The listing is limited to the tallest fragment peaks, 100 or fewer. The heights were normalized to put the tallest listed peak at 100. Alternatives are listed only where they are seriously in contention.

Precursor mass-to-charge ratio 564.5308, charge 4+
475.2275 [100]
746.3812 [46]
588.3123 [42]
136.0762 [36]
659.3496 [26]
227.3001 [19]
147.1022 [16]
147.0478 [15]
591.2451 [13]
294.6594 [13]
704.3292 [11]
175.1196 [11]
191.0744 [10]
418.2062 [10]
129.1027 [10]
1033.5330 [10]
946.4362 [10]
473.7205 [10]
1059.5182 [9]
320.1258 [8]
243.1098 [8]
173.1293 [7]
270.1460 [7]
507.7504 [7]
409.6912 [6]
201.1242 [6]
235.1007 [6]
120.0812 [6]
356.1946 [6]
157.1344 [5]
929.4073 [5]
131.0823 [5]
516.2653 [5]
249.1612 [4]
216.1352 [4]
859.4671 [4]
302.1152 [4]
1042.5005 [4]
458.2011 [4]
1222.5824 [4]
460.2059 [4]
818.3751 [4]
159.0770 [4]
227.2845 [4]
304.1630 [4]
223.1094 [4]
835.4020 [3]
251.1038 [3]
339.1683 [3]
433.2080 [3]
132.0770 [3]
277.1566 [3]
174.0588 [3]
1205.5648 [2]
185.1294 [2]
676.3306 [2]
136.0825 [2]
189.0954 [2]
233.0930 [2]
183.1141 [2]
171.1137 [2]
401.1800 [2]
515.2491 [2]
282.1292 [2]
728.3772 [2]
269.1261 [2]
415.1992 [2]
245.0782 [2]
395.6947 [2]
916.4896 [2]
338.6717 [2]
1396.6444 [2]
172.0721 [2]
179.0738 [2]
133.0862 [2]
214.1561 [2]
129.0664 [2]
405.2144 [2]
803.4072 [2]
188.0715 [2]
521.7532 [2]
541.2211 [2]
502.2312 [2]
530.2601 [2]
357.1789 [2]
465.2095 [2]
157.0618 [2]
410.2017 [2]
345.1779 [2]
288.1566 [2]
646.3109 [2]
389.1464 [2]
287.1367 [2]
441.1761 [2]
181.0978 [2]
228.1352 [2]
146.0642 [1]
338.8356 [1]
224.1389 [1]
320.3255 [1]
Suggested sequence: SKEDMLNQLYSSISAIGNER
Posterior probability: 99%
Formula: C94H155N27O35S | Monoisotopic mass: 2254.0900 Da | Error: +1.8 ppm | Backbone bonds with an ion: 17 of 19 | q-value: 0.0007 | Measured neutral mass: 2254.094 Da
Fragment ions: 131.08 (int SA-CO) | 136.08 (imm Y) | 157.13 (int AI-CO) | 159.08 (int SA) | 171.11 (int IG) | 172.07 (int GN) | 173.13 (int SI-CO) | 175.12 (y1) | 183.11 (int SI-H2O) | 185.13 (int AI) | 201.12 (int SI) | 216.14 (b2) | 223.11 (int YS-CO) | 228.14 (int LN) | 233.09 (int YS-H2O) | 243.11 (int NQ) | 245.08 (int ED) | 249.16 (int LY-CO) | 251.10 (int YS) | 270.15 (int SSI-H2O) | 277.16 (int LY) | 287.14 (y2-NH3) | 288.16 (int SSI) | 294.66 (y5++) | 304.16 (y2) | 345.18 (b3) | 356.19 (int LNQ) | 401.18 (y3-NH3) | 405.21 (int QLY) | 409.69 (b7++) | 418.21 (y3) | 458.20 (y4-NH3) | 460.21 (b4) | 465.21 (b8-NH3++) | 473.72 (b8++) | 475.23 (y4) | 521.75 (b9-NH3++) | 530.26 (b9++) | 588.31 (y5) | 591.25 (b5) | 646.31 (b11-H2O++) | 659.35 (y6) | 704.33 (b6) | 728.38 (y7-H2O) | 746.38 (y7) | 818.38 (b7) | 859.47 (y8) | 929.41 (b8-NH3) | 946.44 (b8) | 1033.53 (y10) | 1042.50 (b9-NH3) | 1059.52 (b9) | 1205.56 (b10-NH3) | 1222.58 (b10) | 1396.64 (b12)

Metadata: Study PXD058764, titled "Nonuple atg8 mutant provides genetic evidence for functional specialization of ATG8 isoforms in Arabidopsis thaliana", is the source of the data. In terms of species, the sample is from Arabidopsis thaliana. Sample details: strain: Col-0; material: seedlings, 7-day-old; extract: streptavidin pull-down of biotinylated proteins, on-bead trypsin digest. enzyme=trypsin. Spectra from Orbitrap Exploris 480, fragmentation method HCD.